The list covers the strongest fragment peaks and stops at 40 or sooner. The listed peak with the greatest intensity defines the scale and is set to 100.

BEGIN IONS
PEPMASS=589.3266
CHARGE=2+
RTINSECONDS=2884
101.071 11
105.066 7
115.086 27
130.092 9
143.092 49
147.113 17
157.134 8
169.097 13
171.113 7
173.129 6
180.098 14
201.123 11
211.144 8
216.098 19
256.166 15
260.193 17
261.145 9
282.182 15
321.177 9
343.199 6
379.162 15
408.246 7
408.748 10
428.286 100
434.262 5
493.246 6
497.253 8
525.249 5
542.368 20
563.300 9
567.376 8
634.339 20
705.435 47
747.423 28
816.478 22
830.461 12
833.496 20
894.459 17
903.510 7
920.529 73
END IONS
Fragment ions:
* 147.113 = y_1 +K
* 321.177 = y_3 +SS
* 434.262 = y_4 +L
* 563.300 = y_5 +E
* 634.339 = y_6 +A
* 747.423 = y_7 +L
* 894.459 = y_8 +M(ox)
* 171.113 = b_2 +GL
* 830.461 = y_8-CH4SO
Rank 1: GLLM(ox)LAELSSK (confidence 99%)
Modified residues: oxidation on M4; Formula: C51H92N12O17S; Calculated monoisotopic mass: 1176.6424 Da; Mass error: -3.2 ppm; Matched intensity: 17%; Cleavages seen: 8 of 10; Observed mass: 1176.639 Da; Order not fixed by the main ion series: G1-L2

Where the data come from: The peptides result from digestion with trypsin.